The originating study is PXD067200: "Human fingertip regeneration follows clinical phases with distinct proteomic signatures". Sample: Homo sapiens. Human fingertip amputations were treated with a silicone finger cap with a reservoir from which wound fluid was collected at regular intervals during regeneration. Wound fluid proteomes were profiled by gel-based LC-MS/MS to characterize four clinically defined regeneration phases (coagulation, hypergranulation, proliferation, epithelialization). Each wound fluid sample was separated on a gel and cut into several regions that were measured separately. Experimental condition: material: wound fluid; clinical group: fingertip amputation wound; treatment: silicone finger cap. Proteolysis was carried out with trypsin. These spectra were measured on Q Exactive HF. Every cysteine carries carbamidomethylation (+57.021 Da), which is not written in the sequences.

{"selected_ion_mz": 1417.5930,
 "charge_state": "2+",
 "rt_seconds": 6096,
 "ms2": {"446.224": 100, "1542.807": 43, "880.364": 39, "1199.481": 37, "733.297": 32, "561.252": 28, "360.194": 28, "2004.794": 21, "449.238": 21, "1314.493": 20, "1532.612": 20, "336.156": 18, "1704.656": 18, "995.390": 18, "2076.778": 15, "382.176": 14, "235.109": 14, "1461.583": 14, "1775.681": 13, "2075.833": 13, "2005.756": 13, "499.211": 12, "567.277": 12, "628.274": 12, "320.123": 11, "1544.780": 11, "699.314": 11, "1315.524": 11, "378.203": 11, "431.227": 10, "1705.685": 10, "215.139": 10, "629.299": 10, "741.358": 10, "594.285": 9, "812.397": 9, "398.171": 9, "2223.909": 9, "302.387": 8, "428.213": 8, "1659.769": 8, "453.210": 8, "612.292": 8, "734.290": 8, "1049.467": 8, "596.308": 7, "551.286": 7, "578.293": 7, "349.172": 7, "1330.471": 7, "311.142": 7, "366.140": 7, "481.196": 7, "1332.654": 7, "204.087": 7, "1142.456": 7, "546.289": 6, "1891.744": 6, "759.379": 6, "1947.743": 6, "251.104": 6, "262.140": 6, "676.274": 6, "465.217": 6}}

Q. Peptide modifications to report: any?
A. The answer is no.

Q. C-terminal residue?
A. It is lysine (K).

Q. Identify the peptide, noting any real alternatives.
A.
1. LTYAYFAGGDAGDAFDGFDFGDDPSDK 99%

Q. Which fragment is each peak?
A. 446.224 -> y4+; 880.364 -> y8+; 1199.481 -> y11+; 733.297 -> y7+; 561.252 -> y5+; 360.194 -> b3-H2O+; 2004.794 -> y20+; 449.238 -> b4+; 1314.493 -> y12+; 1532.612 -> y14+; 336.156 -> int. TYA; 1704.656 -> y16+; 995.390 -> y9+; 382.176 -> int. AYF; 235.109 -> int. YA; 1461.583 -> y13+; 1775.681 -> y17+; 2075.833 -> y21+; 320.123 -> int. FDG; 378.203 -> b3+; 431.227 -> b4-H2O+; 215.139 -> b2+; 741.358 -> b6-H2O+; 594.285 -> b5-H2O+; 812.397 -> b7-H2O+; 398.171 -> int. YAY; 428.213 -> y4-H2O+; 453.210 -> int. AYFA; 612.292 -> b5+; 349.172 -> y3+; 1142.456 -> y10+; 759.379 -> b6+; 1947.743 -> y19+; 262.140 -> y2+; 676.274 -> y6+

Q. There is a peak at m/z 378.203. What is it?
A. At m/z 378.203: b3+, corresponding to the first 3 residues (LTY), charge 1+.

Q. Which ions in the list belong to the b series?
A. b2, b3, b4, b5 and b6.

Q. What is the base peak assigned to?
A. That peak, m/z 446.224, is y4+: the last 4 residues (PSDK), charge 1+.